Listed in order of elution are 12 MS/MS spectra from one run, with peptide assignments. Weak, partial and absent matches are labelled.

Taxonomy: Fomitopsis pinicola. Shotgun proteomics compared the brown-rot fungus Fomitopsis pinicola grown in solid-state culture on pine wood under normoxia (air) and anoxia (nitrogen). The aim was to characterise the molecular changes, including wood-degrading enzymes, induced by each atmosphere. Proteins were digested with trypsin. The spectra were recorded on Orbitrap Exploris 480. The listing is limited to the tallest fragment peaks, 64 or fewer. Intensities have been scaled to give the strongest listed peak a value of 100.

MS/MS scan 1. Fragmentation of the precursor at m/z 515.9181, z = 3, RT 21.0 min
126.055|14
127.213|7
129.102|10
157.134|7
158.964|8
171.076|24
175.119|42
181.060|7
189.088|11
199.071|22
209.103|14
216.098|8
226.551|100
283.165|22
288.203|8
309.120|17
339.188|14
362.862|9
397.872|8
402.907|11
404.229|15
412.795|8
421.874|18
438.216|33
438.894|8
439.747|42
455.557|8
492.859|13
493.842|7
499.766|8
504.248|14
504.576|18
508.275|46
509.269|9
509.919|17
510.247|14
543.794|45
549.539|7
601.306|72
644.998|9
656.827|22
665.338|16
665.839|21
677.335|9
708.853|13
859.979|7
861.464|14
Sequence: ESQDAHAIESFRR 99%
Measured neutral mass: 1544.732 Da
Matched peaks:
  601.306 y10^2
  508.275 y8^2
  543.794 y9^2
  439.747 y7^2
  175.119 y1
  199.071 b2-H2O
  283.165 y4^2
  656.827 y11-NH3^2
  665.839 y11^2 iso1
  509.919 p-H2O^3
  665.338 y11^2
  404.229 y6^2
  510.247 p-NH3^3
  209.103 int. AH
  861.464 y7-NH3
  708.853 y12^2
  189.088 a2
  677.335 y5-NH3
  216.098 int. SQ
  499.766 y8-NH3^2

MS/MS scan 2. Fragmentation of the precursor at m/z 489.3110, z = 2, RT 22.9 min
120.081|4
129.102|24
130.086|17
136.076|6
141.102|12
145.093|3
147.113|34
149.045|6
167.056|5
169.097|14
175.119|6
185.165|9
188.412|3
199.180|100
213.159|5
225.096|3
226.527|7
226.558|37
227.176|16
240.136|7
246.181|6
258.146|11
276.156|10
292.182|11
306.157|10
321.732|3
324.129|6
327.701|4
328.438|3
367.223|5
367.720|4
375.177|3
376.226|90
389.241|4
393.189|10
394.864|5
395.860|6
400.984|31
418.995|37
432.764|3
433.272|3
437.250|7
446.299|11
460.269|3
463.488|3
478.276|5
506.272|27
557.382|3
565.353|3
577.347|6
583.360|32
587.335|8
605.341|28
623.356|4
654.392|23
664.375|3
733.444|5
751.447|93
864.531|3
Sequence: ILPAHSLVK 99%
Measured neutral mass: 976.607 Da
Matched peaks:
  199.180 a2
  751.447 y7
  376.226 y7^2
  147.113 y1
  583.360 y5
  605.341 int. PAHSLV
  506.272 int. PAHSL
  129.102 y1-H2O
  654.392 y6
  130.086 y1-NH3
  227.176 b2
  169.097 int. PA
  141.102 int. PA-CO
  292.182 y5^2
  446.299 y4
  393.189 int. PAHS
  306.157 int. PAH
  185.165 int. LV-CO
  437.250 int. HSLV
  246.181 y2
  213.159 int. LV
  733.444 y7-H2O
  367.223 y7-H2O^2
  327.701 y6^2
  367.720 y7-NH3^2
  432.764 y8^2
  864.531 y8
  225.096 int. HS
  565.353 y5-H2O

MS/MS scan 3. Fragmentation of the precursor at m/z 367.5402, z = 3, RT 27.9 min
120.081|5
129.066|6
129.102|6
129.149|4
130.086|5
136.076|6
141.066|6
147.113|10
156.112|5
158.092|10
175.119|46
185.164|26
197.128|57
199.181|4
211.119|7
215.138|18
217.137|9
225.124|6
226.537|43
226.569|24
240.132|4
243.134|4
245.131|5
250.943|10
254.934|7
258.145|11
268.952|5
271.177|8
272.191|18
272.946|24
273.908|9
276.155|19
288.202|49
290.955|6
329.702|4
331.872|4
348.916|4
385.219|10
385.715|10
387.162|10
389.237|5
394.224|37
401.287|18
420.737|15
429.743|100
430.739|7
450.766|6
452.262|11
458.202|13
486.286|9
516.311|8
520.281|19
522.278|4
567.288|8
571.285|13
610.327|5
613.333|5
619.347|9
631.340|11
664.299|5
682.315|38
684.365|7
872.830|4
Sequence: ELARDDLIR 99%
Measured neutral mass: 1099.599 Da
Matched peaks:
  429.743 y7^2
  288.202 y2
  175.119 y1
  682.315 b6-H2O
  394.224 y6^2
  215.138 a2
  401.287 y3
  420.737 y7-H2O^2
  458.202 int. ARDD
  631.340 y5
  452.262 b4-H2O
  387.162 int. RDD
  385.715 y6-NH3^2
  158.092 y1-NH3
  385.219 y6-H2O^2
  486.286 y8^2
  271.177 y2-NH3
  567.288 b5-H2O
  516.311 y4
  225.124 b2-H2O
  613.333 y5-H2O
  243.134 b2

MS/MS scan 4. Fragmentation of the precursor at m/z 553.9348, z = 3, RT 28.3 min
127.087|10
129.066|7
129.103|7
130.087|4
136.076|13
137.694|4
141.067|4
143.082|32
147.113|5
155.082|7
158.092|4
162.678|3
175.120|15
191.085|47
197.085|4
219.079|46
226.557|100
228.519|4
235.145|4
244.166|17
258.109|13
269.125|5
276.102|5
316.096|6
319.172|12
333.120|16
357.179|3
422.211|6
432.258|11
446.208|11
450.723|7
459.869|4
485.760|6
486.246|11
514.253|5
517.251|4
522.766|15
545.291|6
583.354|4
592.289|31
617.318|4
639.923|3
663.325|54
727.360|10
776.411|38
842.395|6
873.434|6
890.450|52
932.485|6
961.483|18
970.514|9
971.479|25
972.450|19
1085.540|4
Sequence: SMGAEVDPTDDKAVPK 90%
Measured neutral mass: 1658.783 Da
Matched peaks:
  191.085 a2
  219.079 b2
  244.166 y2
  970.514 y9
  129.103 y1-H2O
  485.760 y9^2
  147.113 y1
  276.102 b3
  1085.540 y10
  130.087 y1-NH3
Probable second peptide in the scan: M(+15.99)ANLAC(+57.02)IGSR (2+), giving y1 175.120, y3 319.172, b3 333.120, y4 432.258, b4 446.208, y5 592.289, y6 663.325, y7 776.411, y8 890.450, y9 961.483

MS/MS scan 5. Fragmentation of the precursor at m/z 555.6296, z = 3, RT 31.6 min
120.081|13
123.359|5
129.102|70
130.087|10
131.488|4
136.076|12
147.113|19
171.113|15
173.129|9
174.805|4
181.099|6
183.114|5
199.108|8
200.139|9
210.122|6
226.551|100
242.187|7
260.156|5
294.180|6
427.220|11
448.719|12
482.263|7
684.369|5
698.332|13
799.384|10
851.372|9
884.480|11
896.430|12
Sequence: LKPTLDTPTSETYAK 90%
Measured neutral mass: 1663.867 Da
Matched peaks:
  129.102 y1-H2O
  147.113 y1
  698.332 y6
  896.430 y8
  448.719 y8^2
  136.076 imm Y
  427.220 int. PTLD
  130.087 y1-NH3
  799.384 y7
  200.139 y2-H2O
  242.187 b2
  482.263 y4

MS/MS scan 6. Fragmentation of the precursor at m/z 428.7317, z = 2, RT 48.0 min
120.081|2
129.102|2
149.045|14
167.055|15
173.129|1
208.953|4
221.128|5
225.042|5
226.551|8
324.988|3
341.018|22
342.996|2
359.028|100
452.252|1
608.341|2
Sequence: TFGVTFGK 90%
Measured neutral mass: 855.449 Da
Matched peaks:
  221.128 a2
  608.341 y6
  120.081 imm F
  129.102 y1-H2O
  452.252 y4

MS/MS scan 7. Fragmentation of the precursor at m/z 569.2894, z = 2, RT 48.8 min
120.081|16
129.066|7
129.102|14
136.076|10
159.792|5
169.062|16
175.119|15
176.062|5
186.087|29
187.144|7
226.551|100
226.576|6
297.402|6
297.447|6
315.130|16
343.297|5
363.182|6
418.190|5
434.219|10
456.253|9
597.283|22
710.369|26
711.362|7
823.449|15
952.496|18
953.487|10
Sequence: GQELLYAGMR 99%
Measured neutral mass: 1136.564 Da
Matched peaks:
  186.087 b2
  710.369 y6
  597.283 y5
  952.496 y8
  315.130 b3
  169.062 b2-NH3
  823.449 y7
  175.119 y1
  434.219 y4
  136.076 imm Y
  129.066 int. AG
  363.182 y3

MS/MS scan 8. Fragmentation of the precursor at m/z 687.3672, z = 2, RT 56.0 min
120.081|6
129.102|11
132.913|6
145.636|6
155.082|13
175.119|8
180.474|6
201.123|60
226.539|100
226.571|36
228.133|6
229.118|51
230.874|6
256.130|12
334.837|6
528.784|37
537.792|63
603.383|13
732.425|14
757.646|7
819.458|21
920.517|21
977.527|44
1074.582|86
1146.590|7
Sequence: DLAPGTSETITLR 99%
Measured neutral mass: 1372.720 Da
Matched peaks:
  1074.582 y10
  537.792 y10^2
  201.123 a2
  229.118 b2
  977.527 y9
  528.784 y10-H2O^2
  920.517 y8
  819.458 y7
  732.425 y6
  155.082 int. PG
  603.383 y5
  256.130 int. PGT
  175.119 y1

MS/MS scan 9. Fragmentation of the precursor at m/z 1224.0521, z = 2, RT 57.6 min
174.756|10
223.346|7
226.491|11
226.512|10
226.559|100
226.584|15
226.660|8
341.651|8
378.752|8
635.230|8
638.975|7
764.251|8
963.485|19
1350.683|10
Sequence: (+42.01)-SDSSSEEVYATTNAPTSTTESIK 60% / something unlisted 40%
Measured neutral mass: 2446.090 Da
Matched peaks:
  963.485 y9
  1350.683 y13
  764.251 b7

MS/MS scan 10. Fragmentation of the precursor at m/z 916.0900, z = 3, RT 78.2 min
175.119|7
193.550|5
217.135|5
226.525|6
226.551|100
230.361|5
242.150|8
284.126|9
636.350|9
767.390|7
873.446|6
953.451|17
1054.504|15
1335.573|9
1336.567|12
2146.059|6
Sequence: WGRVEENYGEDPFLTGEMGAAYVR 90%
Measured neutral mass: 2745.248 Da
Matched peaks:
  953.451 y9
  1054.504 y10
  1336.567 b11 iso1
  636.350 y6
  1335.573 b11
  175.119 y1
  767.390 y7

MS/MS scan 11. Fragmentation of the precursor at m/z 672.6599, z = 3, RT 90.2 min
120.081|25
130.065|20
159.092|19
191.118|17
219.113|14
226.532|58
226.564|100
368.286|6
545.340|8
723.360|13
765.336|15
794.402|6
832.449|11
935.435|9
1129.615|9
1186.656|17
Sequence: HFFDFALGWTAPTAGSYK 60% / something unlisted 40%
Measured neutral mass: 2014.958 Da
Matched peaks:
  120.081 imm F
  159.092 imm W
  765.336 b6
  723.360 y7
  935.435 b8
  794.402 y8

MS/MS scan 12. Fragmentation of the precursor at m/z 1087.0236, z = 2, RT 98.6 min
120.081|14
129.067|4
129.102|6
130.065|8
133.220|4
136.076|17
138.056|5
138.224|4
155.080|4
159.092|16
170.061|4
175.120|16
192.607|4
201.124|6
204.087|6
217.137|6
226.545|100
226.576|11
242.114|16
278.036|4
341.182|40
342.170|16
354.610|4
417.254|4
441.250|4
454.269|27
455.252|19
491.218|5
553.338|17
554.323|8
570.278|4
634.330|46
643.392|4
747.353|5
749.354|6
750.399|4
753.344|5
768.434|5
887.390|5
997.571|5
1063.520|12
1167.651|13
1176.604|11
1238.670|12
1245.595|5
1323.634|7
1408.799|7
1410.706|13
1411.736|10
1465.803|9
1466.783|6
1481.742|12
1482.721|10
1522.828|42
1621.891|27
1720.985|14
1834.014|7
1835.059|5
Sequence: LMSSSWASFINSLDPNTFR 90%
Measured neutral mass: 2172.033 Da
Matched peaks:
  634.330 y5
  175.120 y1
  159.092 imm W
  120.081 imm F
  1410.706 y12
  1063.520 y9
  1481.742 y13
  1176.604 y10
  749.354 y6
  217.137 a2